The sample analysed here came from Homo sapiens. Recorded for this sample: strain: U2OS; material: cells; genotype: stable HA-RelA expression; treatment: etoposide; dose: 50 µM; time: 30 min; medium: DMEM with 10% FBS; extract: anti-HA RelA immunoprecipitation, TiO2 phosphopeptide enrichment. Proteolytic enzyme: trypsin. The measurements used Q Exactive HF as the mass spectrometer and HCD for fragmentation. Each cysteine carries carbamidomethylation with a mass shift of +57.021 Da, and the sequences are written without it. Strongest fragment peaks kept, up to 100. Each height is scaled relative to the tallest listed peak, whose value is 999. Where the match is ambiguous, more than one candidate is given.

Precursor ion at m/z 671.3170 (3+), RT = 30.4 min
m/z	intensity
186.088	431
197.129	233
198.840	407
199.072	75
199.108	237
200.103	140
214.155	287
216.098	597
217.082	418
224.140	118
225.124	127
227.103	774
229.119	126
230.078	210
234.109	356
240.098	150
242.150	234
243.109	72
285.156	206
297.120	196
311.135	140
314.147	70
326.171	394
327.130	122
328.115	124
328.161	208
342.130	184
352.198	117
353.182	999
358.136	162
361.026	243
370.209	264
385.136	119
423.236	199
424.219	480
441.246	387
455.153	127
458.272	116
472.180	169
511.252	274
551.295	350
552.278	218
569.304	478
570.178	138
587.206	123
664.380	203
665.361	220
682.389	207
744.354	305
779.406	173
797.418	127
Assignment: QLQAQIDNQNDPEVGQQS
Confidence in the match: fairly high, 90%
Modifications: none; Calculated monoisotopic mass: 2010.9243 Da; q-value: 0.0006
Peak annotations: 186.09: internal GQ, 199.11: internal PE-CO, 200.10: internal QA, 214.16: a2, 216.10: y2-H2O, 217.08: y2-NH3, 224.14: b2-H2O, 225.12: b2-NH3, 227.10: internal PE, 229.12: internal ID, 230.08: internal DN, 234.11: y2, 242.15: b2, 243.11: internal NQ, 285.16: internal VGQ, 314.15: internal GQQ, 326.17: internal PEV, 327.13: internal NDP, 328.16: internal QAQ, 342.13: internal DPE, 352.20: b3-H2O, 353.18: b3-NH3, 358.14: internal DNQ, 370.21: b3, 423.24: b4-H2O, 424.22: b4-NH3, 441.25: b4, 472.18: internal DNQN, 511.25: internal PEVGQ, 551.30: b5-H2O, 552.28: b5-NH3, 569.30: b5, 664.38: b6-H2O, 665.36: b6-NH3, 682.39: b6, 744.35: y7, 779.41: b7-H2O, 797.42: b7